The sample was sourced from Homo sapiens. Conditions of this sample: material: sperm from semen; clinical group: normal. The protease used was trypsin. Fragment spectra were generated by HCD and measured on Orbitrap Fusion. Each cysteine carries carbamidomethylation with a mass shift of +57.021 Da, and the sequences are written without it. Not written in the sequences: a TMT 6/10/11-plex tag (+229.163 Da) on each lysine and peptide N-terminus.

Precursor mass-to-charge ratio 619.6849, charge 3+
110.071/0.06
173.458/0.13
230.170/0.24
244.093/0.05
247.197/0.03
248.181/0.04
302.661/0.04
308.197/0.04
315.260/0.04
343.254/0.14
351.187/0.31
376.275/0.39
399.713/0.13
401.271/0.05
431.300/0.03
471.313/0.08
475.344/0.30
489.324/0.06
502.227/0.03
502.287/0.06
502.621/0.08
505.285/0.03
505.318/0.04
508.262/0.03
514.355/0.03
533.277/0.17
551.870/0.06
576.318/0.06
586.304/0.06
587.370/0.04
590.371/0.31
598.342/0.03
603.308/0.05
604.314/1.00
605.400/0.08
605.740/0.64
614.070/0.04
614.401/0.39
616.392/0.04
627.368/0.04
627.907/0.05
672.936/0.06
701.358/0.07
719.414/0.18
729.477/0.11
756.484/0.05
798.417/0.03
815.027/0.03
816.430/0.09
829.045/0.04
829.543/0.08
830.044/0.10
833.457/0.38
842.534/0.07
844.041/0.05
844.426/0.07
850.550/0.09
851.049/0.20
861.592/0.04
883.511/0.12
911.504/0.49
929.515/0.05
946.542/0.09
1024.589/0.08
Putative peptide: SSEAPPLINEDVK (prob. 0.99)
Molecular formula: C76[13C]8H139N17[15N]2O27
Precursor mass error: +1.7 ppm
Matched intensity: 52%
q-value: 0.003
From protein: Dolichyl-diphosphooligosaccharide--protein glycosyltransferase subunit 1 (RPN1, P04843)
Termini: one end was not made by the enzyme
Assignments: whole tag (230.170), int(NE) (244.093), int(PPL) (308.197), y1 (376.275), y2 (475.344), a3 (505.285), b3 (533.277), a4 (576.318), b4-18 (586.304), y3 (590.371), b4 (604.314), y9^2+ (627.368), y4 (719.414), b6 (798.417), y5-17 (816.430), y5 (833.457), a7 (883.511), b7 (911.504), y6-17 (929.515), y6 (946.542), b8 (1024.589)